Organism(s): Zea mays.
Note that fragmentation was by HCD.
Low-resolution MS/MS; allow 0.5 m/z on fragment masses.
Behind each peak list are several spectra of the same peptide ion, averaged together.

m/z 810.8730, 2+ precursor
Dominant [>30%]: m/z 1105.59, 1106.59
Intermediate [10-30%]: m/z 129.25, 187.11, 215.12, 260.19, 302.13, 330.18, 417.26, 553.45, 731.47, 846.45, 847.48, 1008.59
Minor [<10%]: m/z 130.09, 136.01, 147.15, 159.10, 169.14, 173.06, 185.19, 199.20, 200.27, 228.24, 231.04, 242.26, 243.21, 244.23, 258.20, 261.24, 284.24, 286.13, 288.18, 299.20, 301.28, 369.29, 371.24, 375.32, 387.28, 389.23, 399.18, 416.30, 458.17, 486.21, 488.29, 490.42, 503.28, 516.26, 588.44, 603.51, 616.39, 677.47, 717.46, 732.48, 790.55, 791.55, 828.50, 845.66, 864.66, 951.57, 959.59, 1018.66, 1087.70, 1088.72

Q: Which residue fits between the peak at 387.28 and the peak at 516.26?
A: The difference is 128.98, which corresponds to glutamate (E), residue mass 129.04.

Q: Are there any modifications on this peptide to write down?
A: Modifications to report: none.

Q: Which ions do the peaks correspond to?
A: y1 = 147.15, y2 = 260.19, y3 = 375.32, y4 = 490.42, y5 = 603.51, y6 = 717.46, y7 = 864.66, y8 = 951.57, y9 = 1008.59, y10 = 1105.59, y10++ = 553.45, b2 = 215.12, b3 = 330.18, b4 = 387.28, b5 = 516.26, y2-H2O = 242.26, y7-H2O = 846.45, b4-H2O = 369.29, a2 = 187.11, a3 = 302.13, a5 = 488.29, y10 iso1 = 1106.59

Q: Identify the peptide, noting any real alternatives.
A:
- VDDGEPGSFNLDDIK	secure

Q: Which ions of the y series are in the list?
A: y1, y2, y3, y4, y5, y6, y7, y8, y9 and y10.

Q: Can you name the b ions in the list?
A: b2, b3, b4 and b5.

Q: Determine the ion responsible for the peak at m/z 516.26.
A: m/z 516.26, ion b5, the first 5 residues (VDDGE), charge 1+.